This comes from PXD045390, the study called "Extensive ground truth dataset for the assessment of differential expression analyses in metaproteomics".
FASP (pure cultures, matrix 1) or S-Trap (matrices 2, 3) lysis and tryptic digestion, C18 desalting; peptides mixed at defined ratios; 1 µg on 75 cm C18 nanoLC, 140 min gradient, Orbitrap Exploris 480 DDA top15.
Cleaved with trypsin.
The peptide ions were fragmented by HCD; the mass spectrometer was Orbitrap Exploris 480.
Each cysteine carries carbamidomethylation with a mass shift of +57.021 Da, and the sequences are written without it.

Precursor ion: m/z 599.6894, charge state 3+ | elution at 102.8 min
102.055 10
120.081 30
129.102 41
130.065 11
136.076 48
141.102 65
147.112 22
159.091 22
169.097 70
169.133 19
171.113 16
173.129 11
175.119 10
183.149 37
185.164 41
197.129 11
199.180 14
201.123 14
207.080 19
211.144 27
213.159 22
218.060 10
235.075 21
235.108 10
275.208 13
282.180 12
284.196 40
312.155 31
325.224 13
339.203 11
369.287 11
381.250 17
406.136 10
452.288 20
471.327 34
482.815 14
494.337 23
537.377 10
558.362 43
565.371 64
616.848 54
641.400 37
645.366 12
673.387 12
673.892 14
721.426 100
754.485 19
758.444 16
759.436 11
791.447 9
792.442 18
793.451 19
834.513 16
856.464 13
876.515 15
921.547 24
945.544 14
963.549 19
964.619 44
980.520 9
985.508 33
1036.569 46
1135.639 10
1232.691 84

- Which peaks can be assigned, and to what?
  147.112 → y1
275.208 → y2
471.327 → y4
558.362 → y5
721.426 → y6
834.513 → y7
921.547 → y8
1036.569 → y9
1135.639 → y10
1232.691 → y11
616.848 → y11^2
673.387 → y12^2
758.444 → y14^2
169.097 → b2
282.180 → b3
339.203 → b4
452.288 → b5
565.371 → b6
876.515 → b9
963.549 → b10
129.102 → y1-H2O
945.544 → b10-H2O
141.102 → a2
537.377 → a6
169.133 → int. PV-CO
171.113 → int. IG
173.129 → int. SL-CO
183.149 → int. PI-CO
197.129 → int. PV
201.123 → int. SL
211.144 → int. PI
284.196 → int. IGL
312.155 → int. PVD
325.224 → int. PVK
381.250 → int. PIGL
494.337 → int. PIGLI
136.076 → imm. Y
673.892 → y12^2+i

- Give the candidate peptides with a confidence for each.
  APIGLIPVDSLYSPVKK
How sure: 99%

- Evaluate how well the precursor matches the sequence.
  Expected m/z 599.6889; deviation +0.9 ppm.

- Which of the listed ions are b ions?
  b2, b3, b4, b5, b6, b9 and b10.

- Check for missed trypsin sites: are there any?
  Yes, 1; the enzyme did not cut after K16.

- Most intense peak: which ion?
  m/z: 721.426 | Ion: y6 | Description: the last 6 residues (YSPVKK), charge 1+